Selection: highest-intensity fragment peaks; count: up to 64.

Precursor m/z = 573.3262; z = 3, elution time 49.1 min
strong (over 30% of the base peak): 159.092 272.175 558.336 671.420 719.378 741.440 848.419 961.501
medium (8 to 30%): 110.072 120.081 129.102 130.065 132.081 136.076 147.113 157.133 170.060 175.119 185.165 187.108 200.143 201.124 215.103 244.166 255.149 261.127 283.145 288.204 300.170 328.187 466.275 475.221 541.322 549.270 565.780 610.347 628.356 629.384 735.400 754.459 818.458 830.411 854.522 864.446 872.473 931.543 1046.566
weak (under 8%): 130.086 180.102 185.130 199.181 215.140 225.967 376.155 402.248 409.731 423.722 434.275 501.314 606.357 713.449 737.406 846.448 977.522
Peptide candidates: {"RLWATLIEESFKPK": "99%"}
Modified residues: none
Elemental formula: C81H128N20O21
Theoretical neutral mass: 1716.9563 Da
Mass error: +0.3 ppm
Bonds covered: 7 of 13
Measured neutral mass: 1716.957 Da
Order not fixed by the main ion series: R1-T5, S10-K12
Explained peaks: [(120.081, "imm(F)"), (129.102, "y1-H2O"), (130.086, "y1-NH3"), (147.113, "y1"), (159.092, "imm(W)"), (244.166, "y2"), (255.149, "b4-H2O(2+)"), (423.722, "y7-H2O(2+)"), (606.357, "y5"), (610.347, "b5-H2O"), (628.356, "b5"), (713.449, "a6"), (735.400, "y6"), (741.440, "b6"), (846.448, "y7-H2O"), (854.522, "b7"), (864.446, "y7"), (977.522, "y8")]
Probable co-eluting peptide: VDLM(ox)LGVNLR (2+, m/z 573.32): y1 175.119, b2 215.103, y2 288.204, b3 328.187, y3 402.248, b4 475.221, y4 501.314, y5 558.336, y6 671.420, y7 818.458, y8 931.543, y9 1046.566

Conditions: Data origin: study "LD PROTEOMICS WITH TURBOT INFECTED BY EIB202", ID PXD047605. The biological material was derived from Scophthalmus maximus. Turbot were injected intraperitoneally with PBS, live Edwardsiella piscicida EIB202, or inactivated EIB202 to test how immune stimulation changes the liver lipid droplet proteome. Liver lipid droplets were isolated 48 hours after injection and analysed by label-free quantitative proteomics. Recorded for this sample: material: liver lipid droplets; time: 48 hours post-injection; treatment: PBS injection (control). enzyme=trypsin. Instrument: Q Exactive HF (fragmentation by HCD).